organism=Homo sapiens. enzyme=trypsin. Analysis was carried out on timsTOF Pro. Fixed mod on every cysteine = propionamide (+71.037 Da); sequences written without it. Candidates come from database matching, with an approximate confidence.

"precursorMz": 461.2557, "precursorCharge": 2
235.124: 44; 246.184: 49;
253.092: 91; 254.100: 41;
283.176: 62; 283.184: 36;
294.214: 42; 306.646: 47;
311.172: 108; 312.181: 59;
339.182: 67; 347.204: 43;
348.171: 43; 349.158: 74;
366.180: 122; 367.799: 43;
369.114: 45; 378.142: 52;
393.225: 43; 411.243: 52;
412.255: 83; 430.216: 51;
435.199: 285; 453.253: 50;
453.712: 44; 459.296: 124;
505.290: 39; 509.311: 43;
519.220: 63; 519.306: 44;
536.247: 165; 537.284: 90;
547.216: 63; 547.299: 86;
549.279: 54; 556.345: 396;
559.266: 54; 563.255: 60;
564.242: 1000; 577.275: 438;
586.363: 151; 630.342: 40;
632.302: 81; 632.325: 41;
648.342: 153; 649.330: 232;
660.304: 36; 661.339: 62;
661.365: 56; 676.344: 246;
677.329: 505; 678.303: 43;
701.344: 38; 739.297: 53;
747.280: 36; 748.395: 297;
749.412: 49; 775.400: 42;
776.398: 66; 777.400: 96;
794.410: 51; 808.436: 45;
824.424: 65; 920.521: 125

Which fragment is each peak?
y2 (246.184), y4 (459.296), y5 (556.345), y6 2+ (347.204), y7 (808.436), b3 (366.180), b5 (577.275), b6 (676.344), b7 (775.400), b3-H2O (348.171), b5-H2O (559.266), a5 (549.279), int(PNV) (311.172)

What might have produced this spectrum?
LDHPNVVK (fairly confident, 90%)

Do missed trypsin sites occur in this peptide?
Zero.

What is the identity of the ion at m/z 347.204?
The peak at m/z 347.204 is the ion y6 2+, which here means the last 6 residues (HPNVVK), charge 2+.

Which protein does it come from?
Calcium/calmodulin-dependent protein kinase kinase 2 (CAMKK2, Q96RR4), residues 243 to 250.

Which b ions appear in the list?
b3, b5, b6 and b7.